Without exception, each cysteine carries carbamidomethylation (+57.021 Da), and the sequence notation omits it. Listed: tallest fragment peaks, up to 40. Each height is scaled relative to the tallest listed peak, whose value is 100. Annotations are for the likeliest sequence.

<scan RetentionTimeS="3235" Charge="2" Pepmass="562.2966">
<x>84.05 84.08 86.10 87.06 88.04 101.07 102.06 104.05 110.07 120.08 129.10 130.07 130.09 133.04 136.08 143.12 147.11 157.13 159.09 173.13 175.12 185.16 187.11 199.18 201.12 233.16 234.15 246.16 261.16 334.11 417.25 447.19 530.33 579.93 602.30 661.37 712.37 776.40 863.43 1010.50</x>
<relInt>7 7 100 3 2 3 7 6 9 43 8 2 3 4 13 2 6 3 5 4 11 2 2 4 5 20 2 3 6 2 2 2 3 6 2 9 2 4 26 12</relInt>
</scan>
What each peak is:
Imm-E-H2O: 84.05
Imm-L/I: 86.10
Imm-D: 88.04
Imm-E: 102.06
Imm-M: 104.05
Imm-F: 120.08
y1: 175.12
a2: 233.16
b2: 261.16
int. SDM: 334.11
y3: 417.25
int. SDML: 447.19
y4: 530.33
y5: 661.37
y6: 776.40
y7: 863.43
y8: 1010.50
First choice: IFSDMLLER
How sure: near certain, 99%
Runners-up: n/a
Mods: none
Precursor mass error: +3.8 ppm
Explained intensity: 72%
Precursor neutral mass: 1122.579 Da
Order not fixed by the main ion series: L7-E8

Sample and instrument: Proteins were digested with trypsin. The fragments were produced by HCD.